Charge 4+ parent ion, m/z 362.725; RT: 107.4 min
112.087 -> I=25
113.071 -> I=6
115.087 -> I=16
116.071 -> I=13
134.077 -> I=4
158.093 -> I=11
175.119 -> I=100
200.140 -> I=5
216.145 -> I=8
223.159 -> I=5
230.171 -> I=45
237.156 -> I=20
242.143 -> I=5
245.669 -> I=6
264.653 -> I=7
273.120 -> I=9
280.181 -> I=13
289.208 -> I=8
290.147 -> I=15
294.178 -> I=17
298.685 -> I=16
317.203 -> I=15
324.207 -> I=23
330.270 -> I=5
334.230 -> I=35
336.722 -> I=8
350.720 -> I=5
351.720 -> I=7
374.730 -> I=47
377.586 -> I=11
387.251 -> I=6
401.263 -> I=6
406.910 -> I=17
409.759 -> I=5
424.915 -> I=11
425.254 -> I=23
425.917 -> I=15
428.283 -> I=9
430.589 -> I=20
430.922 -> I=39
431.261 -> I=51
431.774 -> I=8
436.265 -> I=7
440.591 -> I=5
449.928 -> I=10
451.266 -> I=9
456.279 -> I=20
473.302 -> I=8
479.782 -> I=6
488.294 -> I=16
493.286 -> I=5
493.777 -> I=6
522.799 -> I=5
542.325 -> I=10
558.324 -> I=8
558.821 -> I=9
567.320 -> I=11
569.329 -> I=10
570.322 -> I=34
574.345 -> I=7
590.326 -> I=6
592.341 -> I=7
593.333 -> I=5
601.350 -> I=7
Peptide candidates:
1. [TMT6plex]-SRNLTK[TMT6plex]DR: near certain, 99%
Theoretical neutral mass: 1446.8673 Da | Intensity explained: 46% | Cleavages seen: 7 of 7 | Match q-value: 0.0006 | Protein: Ribonuclease pancreatic (RNASE1, P61823) | Species: Bos taurus | Residues whose order the peaks leave open: none
Matched peaks:
  112.09 R-NH3 immonium
  158.09 y1-NH3
  175.12 y1
  230.17 whole tag
  237.16 b2²⁺
  273.12 y2-NH3
  289.21 a1
  290.15 y2
  294.18 b3²⁺
  317.20 b1
  324.21 y3²⁺
  350.72 b4²⁺
  374.73 y4²⁺
  456.28 b2-NH3
  473.30 b2
  479.78 y6-NH3²⁺
  488.29 y6²⁺
  570.32 b3-NH3
  574.35 int(TK[TMT6plex]D)

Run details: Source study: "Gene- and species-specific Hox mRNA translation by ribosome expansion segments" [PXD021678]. Taxonomy: Mus musculus. The study asks how a stem-loop in the 5' UTR of mouse Hoxa9 mRNA recruits ribosomes through rRNA expansion segment ES9S. RNA-protein complexes were pulled down with 4xS1m-aptamer fusion RNAs (Hoxa9 elements P3 and P4 in C3H/10T1/2 cell lysate; Hoxa9 IRES180 and an unrelated viral IRES in E11.5 embryo lysate) against an aptamer-only control, and quantified by TMT 6plex. Sample conditions: strain: C3H/10T1/2; material: cell lysate; extract: 4xS1m aptamer RNA pulldown, RNase A eluate. The enzyme used for digestion was trypsin. MS/MS on LTQ Orbitrap Elite, fragmentation by HCD.